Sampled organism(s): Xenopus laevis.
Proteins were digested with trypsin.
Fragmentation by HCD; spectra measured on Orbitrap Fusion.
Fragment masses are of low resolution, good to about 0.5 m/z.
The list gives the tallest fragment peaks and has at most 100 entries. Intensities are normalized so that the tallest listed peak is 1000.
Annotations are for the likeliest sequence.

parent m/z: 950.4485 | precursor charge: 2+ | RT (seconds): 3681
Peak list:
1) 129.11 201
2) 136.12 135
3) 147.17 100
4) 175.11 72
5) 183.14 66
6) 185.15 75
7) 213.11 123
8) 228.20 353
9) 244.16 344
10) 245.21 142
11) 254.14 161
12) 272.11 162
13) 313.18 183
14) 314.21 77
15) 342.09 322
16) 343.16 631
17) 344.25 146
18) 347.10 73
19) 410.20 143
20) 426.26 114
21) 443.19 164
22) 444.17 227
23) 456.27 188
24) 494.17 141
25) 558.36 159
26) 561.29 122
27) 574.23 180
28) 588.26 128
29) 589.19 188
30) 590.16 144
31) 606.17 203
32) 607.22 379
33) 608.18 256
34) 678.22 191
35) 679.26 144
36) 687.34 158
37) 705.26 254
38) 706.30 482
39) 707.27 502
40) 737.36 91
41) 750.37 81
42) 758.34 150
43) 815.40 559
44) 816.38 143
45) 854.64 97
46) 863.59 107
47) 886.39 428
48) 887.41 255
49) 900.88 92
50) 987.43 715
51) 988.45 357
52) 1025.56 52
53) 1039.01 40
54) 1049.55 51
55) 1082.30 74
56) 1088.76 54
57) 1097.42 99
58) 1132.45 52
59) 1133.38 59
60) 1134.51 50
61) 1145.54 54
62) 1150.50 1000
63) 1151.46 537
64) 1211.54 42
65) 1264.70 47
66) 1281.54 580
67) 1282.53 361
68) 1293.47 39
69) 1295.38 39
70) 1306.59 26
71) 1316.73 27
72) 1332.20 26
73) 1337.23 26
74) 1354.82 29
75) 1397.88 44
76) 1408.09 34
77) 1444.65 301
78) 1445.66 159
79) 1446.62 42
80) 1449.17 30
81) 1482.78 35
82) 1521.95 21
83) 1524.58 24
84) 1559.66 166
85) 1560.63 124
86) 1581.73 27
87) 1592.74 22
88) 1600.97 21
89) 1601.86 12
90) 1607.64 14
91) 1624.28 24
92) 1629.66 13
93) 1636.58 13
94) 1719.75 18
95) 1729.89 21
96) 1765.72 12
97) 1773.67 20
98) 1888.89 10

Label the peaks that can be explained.
- 136.12: immonium Y
- 175.11: y1+
- 228.20: b3+
- 254.14: y2-H2O+
- 272.11: y2+
- 313.18: a4+
- 343.16: y3+
- 426.26: y4-H2O+
- 444.17: y4+
- 456.27: b5+
- 494.17: y10++
- 558.36: y5+
- 687.34: y6+
- 750.37: b7+
- 758.34: y7+
- 815.40: y8+
- 816.38: y8+ M+1
- 886.39: y9+
- 887.41: y9+ M+1
- 987.43: y10+
- 988.45: y10+ M+1
- 1132.45: y11-H2O+
- 1150.50: y11+
- 1151.46: y11+ M+1
- 1281.54: y12+
- 1282.53: y12+ M+1
- 1444.65: y13+
- 1445.66: y13+ M+1
- 1559.66: y14+
- 1560.63: y14+ M+1
- 1729.89: y16+

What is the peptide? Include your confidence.
LGGLDYMYTAGAENTAPR [high]

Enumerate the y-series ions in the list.
y1, y2, y3, y4, y5, y6, y7, y8, y9, y10, y11, y12, y13, y14 and y16.

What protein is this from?
N-terminal kinase-like protein (scyl1, Q561M0), residues 155 to 172.